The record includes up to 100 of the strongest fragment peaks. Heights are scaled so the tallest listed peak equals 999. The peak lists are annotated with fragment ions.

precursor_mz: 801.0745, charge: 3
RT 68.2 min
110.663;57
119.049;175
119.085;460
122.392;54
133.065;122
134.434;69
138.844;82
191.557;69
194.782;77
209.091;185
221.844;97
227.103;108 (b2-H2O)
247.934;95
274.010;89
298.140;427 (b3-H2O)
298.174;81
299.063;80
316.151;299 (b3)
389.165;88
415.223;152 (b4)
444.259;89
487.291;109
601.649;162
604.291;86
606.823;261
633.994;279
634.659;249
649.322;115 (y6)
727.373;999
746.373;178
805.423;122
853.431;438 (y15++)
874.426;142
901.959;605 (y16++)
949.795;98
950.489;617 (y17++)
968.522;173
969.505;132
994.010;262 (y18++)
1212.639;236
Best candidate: [+42.0106]-TTAVSPPPPQEQQLVHASQTSR
How sure: 90%
Modifications: acetylation on the N-terminus | Mass error: -0.7 ppm | Share of listed intensity explained: 37% | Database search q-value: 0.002 | Precursor neutral mass: 2400.202 Da | Order not fixed by the main ion series: T1-A3, P8-H16, A17-R22

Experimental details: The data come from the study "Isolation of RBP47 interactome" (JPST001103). The sample was prepared from Arabidopsis thaliana. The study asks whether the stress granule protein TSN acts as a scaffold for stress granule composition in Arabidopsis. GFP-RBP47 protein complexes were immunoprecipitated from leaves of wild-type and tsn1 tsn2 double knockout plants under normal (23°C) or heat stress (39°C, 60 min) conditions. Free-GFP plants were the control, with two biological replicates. The sample: material: leaf; extract: anti-GFP immunoprecipitate, on-bead tryptic digest. Peptides were produced with trypsin as the protease. Source instrument: LTQ Orbitrap.